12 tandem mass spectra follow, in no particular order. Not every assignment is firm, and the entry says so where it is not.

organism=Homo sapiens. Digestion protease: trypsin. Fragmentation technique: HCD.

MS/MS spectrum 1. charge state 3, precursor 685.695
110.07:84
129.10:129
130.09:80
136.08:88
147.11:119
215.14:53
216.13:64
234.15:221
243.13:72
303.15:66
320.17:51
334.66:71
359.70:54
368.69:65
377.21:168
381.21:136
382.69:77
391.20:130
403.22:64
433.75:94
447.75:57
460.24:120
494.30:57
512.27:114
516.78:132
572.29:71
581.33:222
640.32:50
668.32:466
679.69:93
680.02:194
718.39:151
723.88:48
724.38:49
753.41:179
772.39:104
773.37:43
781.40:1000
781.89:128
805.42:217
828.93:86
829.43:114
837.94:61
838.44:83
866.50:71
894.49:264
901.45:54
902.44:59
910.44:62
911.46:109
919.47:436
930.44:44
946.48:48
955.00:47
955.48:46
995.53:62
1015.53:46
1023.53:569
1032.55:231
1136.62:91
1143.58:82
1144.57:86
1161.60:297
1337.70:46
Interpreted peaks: 147.11 = y1, 234.15 = y2, 381.21 = y3, 494.30 = y4, 581.33 = y5, 718.39 = y6, 359.70 = y6++, 805.42 = y7, 403.22 = y7++, 919.47 = y8, 460.24 = y8++, 1032.55 = y9, 516.78 = y9++, 1161.60 = y10, 320.17 = b2, 668.32 = b5, 334.66 = b5++, 781.40 = b6, 391.20 = b6++, 894.49 = b7, 447.75 = b7++, 1023.53 = b8, 512.27 = b8++, 1136.62 = b9, 1337.70 = b11, 837.94 = b14++, 955.00 = b16++, 129.10 = y1-H2O, 130.09 = y1-NH3, 216.13 = y2-H2O, 901.45 = y8-H2O, 902.44 = y8-NH3, 1015.53 = y9-NH3, 1143.58 = y10-H2O, 1144.57 = y10-NH3, 572.29 = y10-H2O++, 303.15 = b2-NH3, 382.69 = b6-NH3++, 772.39 = b13-H2O++, 828.93 = b14-H2O++, 829.43 = b14-NH3++, 946.48 = b16-NH3++, 640.32 = a5, 753.41 = a6, 995.53 = a8, 679.69 = precursor-H2O+++, 680.02 = precursor-NH3+++, 215.14 = int IE-CO, 243.13 = int IE, 110.07 = imm(H), 136.08 = imm(Y), 838.44 = b14++ M+1
Sequence: YRYGQLIEINSHSLFSK 0.99
PTMs: none | Calculated mass: 2054.0585 Da | Matched intensity: 89% | Organism: Homo sapiens

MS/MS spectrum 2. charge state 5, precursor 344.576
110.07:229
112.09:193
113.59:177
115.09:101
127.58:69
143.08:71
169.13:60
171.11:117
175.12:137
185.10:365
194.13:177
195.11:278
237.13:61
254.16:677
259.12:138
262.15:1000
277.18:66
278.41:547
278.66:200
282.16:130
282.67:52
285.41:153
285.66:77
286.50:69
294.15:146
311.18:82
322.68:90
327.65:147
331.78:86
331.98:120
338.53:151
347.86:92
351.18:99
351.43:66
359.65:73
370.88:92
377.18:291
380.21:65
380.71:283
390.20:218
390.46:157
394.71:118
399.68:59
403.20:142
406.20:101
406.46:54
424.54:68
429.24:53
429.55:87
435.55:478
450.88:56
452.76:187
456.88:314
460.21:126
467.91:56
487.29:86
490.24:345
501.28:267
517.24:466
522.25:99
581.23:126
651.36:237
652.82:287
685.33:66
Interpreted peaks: 175.12 = y1, 262.15 = y2, 377.18 = y3, 581.23 = y5, 359.65 = y6++, 424.54 = y12+++, 456.88 = y13+++, 254.16 = b2, 127.58 = b2++, 501.28 = b10++, 380.21 = b11+++, 460.21 = y4-CH4SO, 517.24 = y5-CH4SO, 327.65 = y6-CH4SO++, 237.13 = b2-NH3, 322.68 = b6-NH3++, 331.78 = precursor-CH4SO^5, 311.18 = int PGR, 110.07 = imm(H), 112.09 = imm(R-NH3), 331.98 = precursor-CH4SO^5 M+1
Sequence: PRPPGRPVSGHGM[Oxidation]DSR 0.99
PTMs: oxidation on M13 | Calculated mass: 1717.8431 Da | Matched intensity: 42% | Organism: Homo sapiens

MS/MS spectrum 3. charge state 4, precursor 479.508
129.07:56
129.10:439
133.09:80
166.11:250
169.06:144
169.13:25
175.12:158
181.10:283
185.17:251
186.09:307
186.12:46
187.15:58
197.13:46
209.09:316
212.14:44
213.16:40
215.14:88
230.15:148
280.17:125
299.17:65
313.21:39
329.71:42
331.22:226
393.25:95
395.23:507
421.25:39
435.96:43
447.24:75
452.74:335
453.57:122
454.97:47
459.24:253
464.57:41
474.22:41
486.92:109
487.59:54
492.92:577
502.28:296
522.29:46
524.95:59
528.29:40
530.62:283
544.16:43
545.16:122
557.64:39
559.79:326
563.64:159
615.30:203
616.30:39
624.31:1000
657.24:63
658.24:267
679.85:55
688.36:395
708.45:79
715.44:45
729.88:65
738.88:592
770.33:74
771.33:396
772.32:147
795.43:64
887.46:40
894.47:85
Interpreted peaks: 175.12 = y1, 331.22 = y2, 166.11 = y2++, 329.71 = y5++, 395.23 = y6++, 452.74 = y7++, 502.28 = y8++, 559.79 = y9++, 624.31 = y10++, 688.36 = y11++, 459.24 = y11+++, 738.88 = y12++, 492.92 = y12+++, 795.43 = y13++, 530.62 = y13+++, 563.64 = y14+++, 447.24 = y15++++, 313.21 = y2-H2O, 528.29 = y4-NH3, 615.30 = y10-H2O++, 679.85 = y11-NH3++, 729.88 = y12-H2O++, 209.09 = b2-H2O, 421.25 = b4-H2O, 522.29 = b5-H2O, 169.13 = int PV-CO, 185.17 = int VI-CO, 187.15 = int IT-CO, 197.13 = int PV, 212.14 = int TK-H2O, 213.16 = int VI, 215.14 = int IT, 230.15 = int TK, 474.22 = int TKED
Sequence: EPVITKEDVDMLVDRR 0.99
PTMs: none | Calculated mass: 1913.9881 Da | Matched intensity: 67% | Organism: Homo sapiens

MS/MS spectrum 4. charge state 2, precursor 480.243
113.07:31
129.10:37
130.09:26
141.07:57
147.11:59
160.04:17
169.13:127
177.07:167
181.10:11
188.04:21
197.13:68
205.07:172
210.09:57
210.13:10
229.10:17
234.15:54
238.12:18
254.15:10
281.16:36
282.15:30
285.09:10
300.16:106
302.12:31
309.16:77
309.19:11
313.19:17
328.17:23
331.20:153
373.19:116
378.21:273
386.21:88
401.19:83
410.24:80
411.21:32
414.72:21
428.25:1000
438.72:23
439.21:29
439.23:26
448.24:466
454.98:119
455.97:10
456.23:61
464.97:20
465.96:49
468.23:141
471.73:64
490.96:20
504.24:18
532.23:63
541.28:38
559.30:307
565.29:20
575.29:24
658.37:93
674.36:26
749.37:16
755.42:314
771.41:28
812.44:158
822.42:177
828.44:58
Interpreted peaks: 147.11 = y1, 234.15 = y2, 331.20 = y3, 428.25 = y4, 559.30 = y5, 658.37 = y6, 755.42 = y7, 378.21 = y7++, 812.44 = y8, 205.07 = b2, 302.12 = b3, 401.19 = b4, 532.23 = b5, 129.10 = y1-H2O, 130.09 = y1-NH3, 313.19 = y3-H2O, 410.24 = y4-H2O, 541.28 = y5-H2O, 141.07 = b2-CH4SO, 238.12 = b3-CH4SO, 468.23 = b5-CH4SO, 565.29 = b6-CH4SO, 749.37 = b8-CH4SO, 177.07 = a2, 373.19 = a4, 504.24 = a5, 448.24 = precursor-CH4SO++, 471.73 = precursor-NH3++, 169.13 = int PV-CO, 197.13 = int PV, 229.10 = int MP, 254.15 = int GPV, 282.15 = int PPS, 328.17 = int PVM
Sequence: M[Oxidation]GPVMPPSK 0.99
PTMs: oxidation on M1 | Calculated mass: 958.4616 Da | Matched intensity: 78% | Organism: Homo sapiens

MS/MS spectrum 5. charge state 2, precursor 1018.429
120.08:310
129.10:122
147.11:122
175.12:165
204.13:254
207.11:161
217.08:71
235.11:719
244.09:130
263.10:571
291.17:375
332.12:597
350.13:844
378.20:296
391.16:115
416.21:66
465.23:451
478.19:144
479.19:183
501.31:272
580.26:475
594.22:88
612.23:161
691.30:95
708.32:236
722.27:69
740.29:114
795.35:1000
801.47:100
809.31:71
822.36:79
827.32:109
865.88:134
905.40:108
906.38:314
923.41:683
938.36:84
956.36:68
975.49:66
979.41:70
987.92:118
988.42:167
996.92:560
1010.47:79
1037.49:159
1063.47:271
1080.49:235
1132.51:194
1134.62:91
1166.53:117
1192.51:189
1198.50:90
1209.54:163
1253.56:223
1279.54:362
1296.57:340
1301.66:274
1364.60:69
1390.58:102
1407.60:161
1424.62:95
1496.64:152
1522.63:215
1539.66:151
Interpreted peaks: 147.11 = y1, 204.13 = y2, 291.17 = y3, 378.20 = y4, 465.23 = y5, 580.26 = y6, 708.32 = y7, 795.35 = y8, 923.41 = y9, 1080.49 = y10, 1209.54 = y11, 1296.57 = y12, 1424.62 = y13, 1539.66 = y14, 263.10 = b2, 350.13 = b3, 612.23 = b5, 740.29 = b6, 827.32 = b7, 956.36 = b8, 129.10 = y1-H2O, 691.30 = y7-NH3, 905.40 = y9-H2O, 906.38 = y9-NH3, 1063.47 = y10-NH3, 1192.51 = y11-NH3, 1279.54 = y12-NH3, 1407.60 = y13-NH3, 1522.63 = y14-NH3, 332.12 = b3-H2O, 479.19 = b4-H2O, 594.22 = b5-H2O, 722.27 = b6-H2O, 809.31 = b7-H2O, 938.36 = b8-H2O, 235.11 = a2, 217.08 = int SE, 244.09 = int DQ, 391.16 = int FDQ, 478.19 = int SFDQ, 120.08 = imm(F)
Sequence: DFSFDQSER[Deamidated]QSQDSSSGK 0.99
PTMs: citrullination on R9 | Calculated mass: 2034.8403 Da | Matched intensity: 76% | Organism: Homo sapiens

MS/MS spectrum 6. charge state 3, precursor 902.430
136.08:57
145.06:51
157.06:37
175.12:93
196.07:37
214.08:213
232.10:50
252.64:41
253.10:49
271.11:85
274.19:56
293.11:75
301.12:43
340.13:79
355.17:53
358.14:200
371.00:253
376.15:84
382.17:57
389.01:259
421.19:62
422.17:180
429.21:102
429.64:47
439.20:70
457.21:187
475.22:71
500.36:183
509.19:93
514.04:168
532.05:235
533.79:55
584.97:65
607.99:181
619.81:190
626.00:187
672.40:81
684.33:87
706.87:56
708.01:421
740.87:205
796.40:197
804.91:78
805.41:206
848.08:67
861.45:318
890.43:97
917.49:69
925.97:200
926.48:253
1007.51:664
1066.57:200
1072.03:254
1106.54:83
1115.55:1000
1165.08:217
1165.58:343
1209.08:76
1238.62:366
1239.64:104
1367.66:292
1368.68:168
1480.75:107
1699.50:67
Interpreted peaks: 175.12 = y1, 274.19 = y2, 500.36 = y4, 672.40 = y6, 1066.57 = y9, 533.79 = y9++, 1238.62 = y11, 619.81 = y11++, 1367.66 = y12, 684.33 = y12++, 1480.75 = y13, 740.87 = y13++, 804.91 = y14++, 861.45 = y15++, 925.97 = y16++, 1007.51 = y17++, 1072.03 = y18++, 1115.55 = y19++, 1165.08 = y20++, 145.06 = b2, 232.10 = b3, 376.15 = b5, 475.22 = b6, 796.40 = y14-NH3++, 1106.54 = y19-H2O++, 214.08 = b3-H2O, 271.11 = b4-H2O, 358.14 = b5-H2O, 457.21 = b6-H2O, 253.10 = int DH, 293.11 = int EY, 509.19 = int SEYE, 136.08 = imm(Y), 805.41 = y14++ M+1, 926.48 = y16++ M+1, 1165.58 = y20++ M+1
Sequence: GSSGSVSEYEIQIEGDHEQGDLLVR isolated at M+1 0.90
PTMs: none | Calculated mass: 2703.2624 Da | Matched intensity: 68% | Organism: Homo sapiens

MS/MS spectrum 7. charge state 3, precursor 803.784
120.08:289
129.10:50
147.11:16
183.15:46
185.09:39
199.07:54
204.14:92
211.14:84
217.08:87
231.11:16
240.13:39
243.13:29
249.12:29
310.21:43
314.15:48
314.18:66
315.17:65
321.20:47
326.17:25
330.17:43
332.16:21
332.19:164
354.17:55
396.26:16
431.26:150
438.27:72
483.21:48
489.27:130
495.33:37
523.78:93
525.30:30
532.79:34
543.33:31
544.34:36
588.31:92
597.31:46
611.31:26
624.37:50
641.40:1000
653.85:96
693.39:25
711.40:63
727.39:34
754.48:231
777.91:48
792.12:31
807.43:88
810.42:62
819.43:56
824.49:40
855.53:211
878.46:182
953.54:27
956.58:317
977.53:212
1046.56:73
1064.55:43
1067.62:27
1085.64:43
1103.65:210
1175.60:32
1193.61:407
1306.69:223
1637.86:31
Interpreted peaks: 147.11 = y1, 204.14 = y2, 332.19 = y3, 431.26 = y4, 544.34 = y5, 641.40 = y6, 321.20 = y6++, 754.48 = y7, 855.53 = y8, 956.58 = y9, 1103.65 = y10, 354.17 = b3, 483.21 = b4, 611.31 = b5, 807.43 = b7, 878.46 = b8, 977.53 = b9, 489.27 = b9++, 532.79 = b10++, 1193.61 = b11, 597.31 = b11++, 1306.69 = b12, 653.85 = b12++, 727.39 = b13++, 777.91 = b14++, 129.10 = y1-H2O, 314.18 = y3-H2O, 315.17 = y3-NH3, 624.37 = y6-NH3, 1085.64 = y10-H2O, 543.33 = y10-H2O++, 1046.56 = b10-H2O, 523.78 = b10-H2O++, 1175.60 = b11-H2O, 588.31 = b11-H2O++, 1637.86 = b15-H2O, 819.43 = b15-H2O++, 326.17 = a3, 183.15 = int LP-CO, 199.07 = int SE-H2O, 211.14 = int LP, 217.08 = int SE, 231.11 = int FT-H2O, 243.13 = int EI, 249.12 = int FT, 310.21 = int PIV, 330.17 = int SEL, 396.26 = int KPVA, 438.27 = int PIVQ, 120.08 = imm(F)
Sequence: [Gln->pyro-Glu]-QEIEKPVAVSELFTTLPIVQGK 0.99
PTMs: cyclisation to pyroglutamate on the N-terminus | Calculated mass: 2408.3203 Da | Matched intensity: 91% | Organism: Homo sapiens

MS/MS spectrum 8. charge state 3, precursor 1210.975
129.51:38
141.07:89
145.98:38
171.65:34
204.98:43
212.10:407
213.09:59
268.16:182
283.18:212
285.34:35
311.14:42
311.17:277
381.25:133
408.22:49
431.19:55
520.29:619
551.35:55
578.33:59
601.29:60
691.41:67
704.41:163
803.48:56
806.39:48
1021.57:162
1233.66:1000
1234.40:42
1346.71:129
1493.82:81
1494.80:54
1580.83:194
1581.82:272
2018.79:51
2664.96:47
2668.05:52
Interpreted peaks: 520.29 = y4, 704.41 = y6, 803.48 = y7, 1021.57 = y9, 1233.66 = y11, 1493.82 = y13, 1580.83 = y14, 213.09 = int PD, 268.16 = int AVP, 381.25 = int AVPI, 431.19 = int PDFA, 551.35 = int PIGIGI, 601.29 = int PDFAVA
Sequence: [Acetyl]-GGAVPIGIGIGNADITEMQTISFIPDFAVAIPTFR 0.60

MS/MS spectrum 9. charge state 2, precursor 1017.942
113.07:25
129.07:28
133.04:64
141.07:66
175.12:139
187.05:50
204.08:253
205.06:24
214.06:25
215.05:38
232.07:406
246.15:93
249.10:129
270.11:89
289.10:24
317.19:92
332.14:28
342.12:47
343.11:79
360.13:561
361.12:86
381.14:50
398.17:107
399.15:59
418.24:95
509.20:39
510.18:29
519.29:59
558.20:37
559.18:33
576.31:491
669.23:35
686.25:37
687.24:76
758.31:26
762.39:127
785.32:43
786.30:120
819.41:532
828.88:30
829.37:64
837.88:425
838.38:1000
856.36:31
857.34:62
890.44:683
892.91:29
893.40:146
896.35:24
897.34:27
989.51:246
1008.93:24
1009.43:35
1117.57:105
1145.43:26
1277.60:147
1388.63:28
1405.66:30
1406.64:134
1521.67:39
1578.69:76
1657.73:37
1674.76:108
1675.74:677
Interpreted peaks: 175.12 = y1, 246.15 = y2, 317.19 = y3, 418.24 = y4, 519.29 = y5, 576.31 = y6, 762.39 = y7, 819.41 = y8, 890.44 = y9, 989.51 = y10, 1117.57 = y11, 1277.60 = y12, 1406.64 = y13, 1521.67 = y14, 1578.69 = y15, 1675.74 = y16, 838.38 = y16++, 232.07 = b2, 360.13 = b3, 1145.43 = b10, 1388.63 = y13-H2O, 1657.73 = y16-H2O, 829.37 = y16-H2O++, 893.40 = y17-H2O++, 214.06 = b2-H2O, 342.12 = b3-H2O, 343.11 = b3-NH3, 133.04 = a1, 204.08 = a2, 332.14 = a3, 1008.93 = precursor-H2O++, 1009.43 = precursor-NH3++, 129.07 = int AG, 270.11 = int PGD, 289.10 = int C[Carbamidomethyl]Q, 398.17 = int QPGD, 399.15 = int PGDQ[Deamidated], 559.18 = int PGDQ[Deamidated]C[Carbamidomethyl], 687.24 = int PGDQ[Deamidated]C[Carbamidomethyl]Q
Sequence: C[Carbamidomethyl]AQPGDQ[Deamidated]C[Carbamidomethyl]QVAGWGTTAAR 0.99
PTMs: carbamidomethylation on C1, deamidation on Q7 and carbamidomethylation on C8 | Calculated mass: 2033.8684 Da | Matched intensity: 81% | Organism: Homo sapiens

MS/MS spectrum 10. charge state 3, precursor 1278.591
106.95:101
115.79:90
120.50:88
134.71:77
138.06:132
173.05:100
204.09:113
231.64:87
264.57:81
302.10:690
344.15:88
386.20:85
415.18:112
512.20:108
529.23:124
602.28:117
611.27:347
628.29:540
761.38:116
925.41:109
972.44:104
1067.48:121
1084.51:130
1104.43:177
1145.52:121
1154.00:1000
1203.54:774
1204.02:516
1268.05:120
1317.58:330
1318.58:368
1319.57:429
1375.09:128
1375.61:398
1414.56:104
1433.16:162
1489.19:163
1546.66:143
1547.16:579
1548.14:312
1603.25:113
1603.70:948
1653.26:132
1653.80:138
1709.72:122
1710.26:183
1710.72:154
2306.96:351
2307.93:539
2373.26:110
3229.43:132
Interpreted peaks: 761.38 = y6, 1203.54 = y10, 602.28 = y10++, 1317.58 = y11, 2306.96 = y19, 1154.00 = y19++, 1268.05 = y21++, 1318.58 = y22++, 1375.09 = y23++, 1489.19 = y25++, 1546.66 = y26++, 1603.25 = y27++, 173.05 = b2, 302.10 = b3, 415.18 = b4, 529.23 = b5, 628.29 = b6, 1084.51 = b10, 512.20 = b5-NH3, 611.27 = b6-NH3, 1067.48 = b10-NH3, 344.15 = int LDD, 1547.16 = y26++ M+1
Sequence: DGELNVLDDILTEVPEQDDELYNPESEQDKNEK isolated at M+1 0.90
PTMs: none | Calculated mass: 3831.7334 Da | Matched intensity: 54% | Organism: Homo sapiens

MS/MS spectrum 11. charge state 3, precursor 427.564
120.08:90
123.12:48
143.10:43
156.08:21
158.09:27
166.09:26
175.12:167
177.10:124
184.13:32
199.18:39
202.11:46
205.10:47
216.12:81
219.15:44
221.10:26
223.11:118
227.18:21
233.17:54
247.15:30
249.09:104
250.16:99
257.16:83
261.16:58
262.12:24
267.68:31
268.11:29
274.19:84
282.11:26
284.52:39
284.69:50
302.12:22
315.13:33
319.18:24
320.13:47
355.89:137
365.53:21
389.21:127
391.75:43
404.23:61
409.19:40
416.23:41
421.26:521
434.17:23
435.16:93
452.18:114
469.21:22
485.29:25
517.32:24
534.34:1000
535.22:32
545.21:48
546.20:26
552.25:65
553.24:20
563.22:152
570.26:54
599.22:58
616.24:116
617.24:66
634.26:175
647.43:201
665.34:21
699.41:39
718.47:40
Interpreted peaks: 175.12 = y1, 274.19 = y2, 421.26 = y3, 534.34 = y4, 267.68 = y4++, 647.43 = y5, 718.47 = y6, 249.09 = b2, 320.13 = b3, 435.16 = b4, 563.22 = b5, 634.26 = b6, 158.09 = y1-NH3, 257.16 = y2-NH3, 404.23 = y3-NH3, 517.32 = y4-NH3, 302.12 = b3-H2O, 545.21 = b5-H2O, 570.26 = b6-CH4SO, 616.24 = b6-H2O, 221.10 = a2, 535.22 = a5, 199.18 = int II-CO, 219.15 = int FV-CO, 227.18 = int II, 233.17 = int IF-CO, 247.15 = int FV, 261.16 = int IF, 315.13 = int ADQ, 120.08 = imm(F)
Sequence: M[Oxidation]TADQAIIFVR 0.99
PTMs: oxidation on M1 | Calculated mass: 1279.6595 Da | Matched intensity: 66% | Organism: Homo sapiens

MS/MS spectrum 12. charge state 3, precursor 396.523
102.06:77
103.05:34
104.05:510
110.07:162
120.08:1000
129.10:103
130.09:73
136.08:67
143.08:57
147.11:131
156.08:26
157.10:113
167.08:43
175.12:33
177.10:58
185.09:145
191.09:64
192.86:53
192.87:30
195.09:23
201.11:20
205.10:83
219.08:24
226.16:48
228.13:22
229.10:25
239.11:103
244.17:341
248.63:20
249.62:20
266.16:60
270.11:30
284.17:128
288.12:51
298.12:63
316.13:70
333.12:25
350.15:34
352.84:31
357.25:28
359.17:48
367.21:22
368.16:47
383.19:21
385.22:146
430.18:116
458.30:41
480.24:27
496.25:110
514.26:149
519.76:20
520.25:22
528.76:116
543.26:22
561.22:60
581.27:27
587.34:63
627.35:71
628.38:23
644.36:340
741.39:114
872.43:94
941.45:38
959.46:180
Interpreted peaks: 147.11 = y1, 284.17 = y2, 385.22 = y3, 514.26 = y4, 627.35 = y5, 741.39 = y6, 872.43 = y7, 959.46 = y8, 480.24 = y8++, 528.76 = y9++, 352.84 = y9+++, 229.10 = b2, 316.13 = b3, 561.22 = b5, 129.10 = y1-H2O, 130.09 = y1-NH3, 266.16 = y2-H2O, 367.21 = y3-H2O, 496.25 = y4-H2O, 248.63 = y4-H2O++, 941.45 = y8-H2O, 519.76 = y9-H2O++, 520.25 = y9-NH3++, 298.12 = b3-H2O, 201.11 = a2, 333.12 = int SMN, 350.15 = int Q[Deamidated]TH-H2O, 359.17 = int MNI, 368.16 = int Q[Deamidated]TH, 430.18 = int PSMN, 543.26 = int PSMNI, 104.05 = imm(M), 110.07 = imm(H)
Sequence: MPSMNIQ[Deamidated]THK 0.99
PTMs: deamidation on Q7 | Calculated mass: 1186.5475 Da | Matched intensity: 48% | Organism: Homo sapiens